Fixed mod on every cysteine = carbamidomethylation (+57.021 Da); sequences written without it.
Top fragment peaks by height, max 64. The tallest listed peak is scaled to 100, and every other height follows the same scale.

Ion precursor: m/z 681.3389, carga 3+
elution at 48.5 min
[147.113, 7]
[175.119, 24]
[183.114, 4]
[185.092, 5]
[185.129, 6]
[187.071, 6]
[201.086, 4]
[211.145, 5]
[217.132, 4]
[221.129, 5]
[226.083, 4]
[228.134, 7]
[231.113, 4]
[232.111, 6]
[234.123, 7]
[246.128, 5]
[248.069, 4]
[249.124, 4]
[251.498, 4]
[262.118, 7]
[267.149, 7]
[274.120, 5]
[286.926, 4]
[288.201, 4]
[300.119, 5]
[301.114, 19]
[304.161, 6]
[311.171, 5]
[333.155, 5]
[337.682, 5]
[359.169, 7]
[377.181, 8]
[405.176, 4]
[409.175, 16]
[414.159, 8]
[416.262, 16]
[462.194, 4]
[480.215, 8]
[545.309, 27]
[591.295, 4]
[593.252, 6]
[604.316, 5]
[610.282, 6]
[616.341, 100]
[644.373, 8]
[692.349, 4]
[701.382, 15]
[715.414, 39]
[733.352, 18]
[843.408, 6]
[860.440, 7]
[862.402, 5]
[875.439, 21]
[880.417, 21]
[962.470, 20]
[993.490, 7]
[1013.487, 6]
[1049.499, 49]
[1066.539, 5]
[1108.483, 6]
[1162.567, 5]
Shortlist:
1. FTQVQEFISSCVAEQIR 0.99
Molecular formula: C89H140N24O29S
Precursor error: +0.5 ppm
Backbone bonds with an ion: 14 of 16
From protein: COP9 signalosome complex subunit 3 (NEZAVI_LOCUS7973, A0A9P0MM45)
Protein positions: 88-104
Organism: Nezara viridula
Neutral mass: 2040.995 Da
Residues whose order the peaks leave open: F1-T2, V4-Q5
Fragment matches: 175.119 y1, 288.201 y2, 416.262 y3, 545.309 y4, 616.341 y5, 715.414 y6, 875.439 y7, 962.470 y8, 1049.499 y9, 249.124 b2, 377.181 b3, 604.316 b5, 733.352 b6, 880.417 b7, 993.490 b8, 231.113 b2-H2O, 359.169 b3-H2O, 862.402 b7-H2O, 221.129 a2, 201.086 int AE, 228.134 int QV, 248.069 int SC, 405.176 int QEF

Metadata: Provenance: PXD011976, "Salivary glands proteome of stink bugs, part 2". The sample is from Nezara viridula. Salivary gland proteomes of two phytophagous stink bugs, the invasive brown marmorated stink bug and the native southern green stink bug, were characterised by LC-MS/MS to compare salivary protein functions relevant to plant-insect interactions. This part of the dataset holds the southern green stink bug sample. Experimental condition: material: salivary glands; sex and stage: mature female; extract: soluble protein extract, trypsin digest. Digestion of the proteins employed trypsin. The instrument in this experiment was Q Exactive Plus.